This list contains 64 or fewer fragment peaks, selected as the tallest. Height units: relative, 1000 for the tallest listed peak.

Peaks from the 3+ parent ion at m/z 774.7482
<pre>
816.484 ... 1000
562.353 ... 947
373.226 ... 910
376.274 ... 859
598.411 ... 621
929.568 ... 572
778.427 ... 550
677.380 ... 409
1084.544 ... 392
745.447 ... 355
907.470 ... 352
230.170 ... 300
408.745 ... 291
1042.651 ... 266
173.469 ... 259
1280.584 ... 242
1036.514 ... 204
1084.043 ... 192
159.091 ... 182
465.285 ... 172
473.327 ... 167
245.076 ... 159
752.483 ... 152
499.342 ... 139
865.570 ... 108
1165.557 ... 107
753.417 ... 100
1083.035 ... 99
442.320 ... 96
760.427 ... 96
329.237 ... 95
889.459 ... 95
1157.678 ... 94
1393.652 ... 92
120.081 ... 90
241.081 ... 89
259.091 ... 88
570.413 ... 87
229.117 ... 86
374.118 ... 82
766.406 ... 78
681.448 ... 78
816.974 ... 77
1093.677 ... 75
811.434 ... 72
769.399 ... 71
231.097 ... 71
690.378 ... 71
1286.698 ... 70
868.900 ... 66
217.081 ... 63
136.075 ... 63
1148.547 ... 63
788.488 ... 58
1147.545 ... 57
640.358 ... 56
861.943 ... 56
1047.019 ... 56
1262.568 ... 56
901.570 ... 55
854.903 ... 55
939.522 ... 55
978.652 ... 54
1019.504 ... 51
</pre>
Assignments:
376.274,y1
562.353,y2
677.380,y3
778.427,y4
907.470,y5
1036.514,y6
1165.557,y7
1280.584,y8
1393.652,y9
329.237,b1
442.320,b2
499.342,b3
598.411,b4
745.447,b5
816.484,b6
929.568,b7
1042.651,b8
1157.678,b9
889.459,y5-H2O
1147.545,y7-H2O
1262.568,y8-H2O
681.448,b5-CH4SO
752.483,b6-CH4SO
865.570,b7-CH4SO
978.652,b8-CH4SO
1093.677,b9-CH4SO
570.413,a4
788.488,a6
901.570,a7
753.417,precursor-CH4SO+++
217.081,int. TD
229.117,int. LD
231.097,int. ET
241.081,int. EE-H2O
245.076,int. DE
259.091,int. EE
374.118,int. DEE
159.091,imm(W)
230.170,whole tag
1148.547,y7-H2O M+1
Shortlist:
#1 [+229.1629]-VLGVM[+15.9949]ALLDEEETDWK[+229.1629] (confident, 99%)
Modified residues: a TMT 6/10/11-plex tag on the N-terminus, oxidation on M5 and a TMT 6/10/11-plex tag on K16 | Elemental formula: C98[13C]8H170N20[15N]2O33S | Calculated mass: 2321.2230 Da | Precursor mass error: -0.1 ppm | Backbone bonds with an ion: 15 of 15 | Protein match: Inorganic pyrophosphatase (CTHT_0054290, G0SBP3) | Organism: Chaetomium thermophilum | Order not shown by the fragments: none

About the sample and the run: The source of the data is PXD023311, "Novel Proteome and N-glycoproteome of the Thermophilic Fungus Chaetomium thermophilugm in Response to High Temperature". The sample was prepared from Thermochaetoides thermophila. Sample conditions: strain: CGMCC 3.17990; material: mycelium; medium: CCM medium; time: 3 days growth; temperature: 30, 50 and 55 °C mixed in one TMT set; fraction: 13. Enzyme: trypsin. Which instrument and fragmentation? Q Exactive Plus and HCD.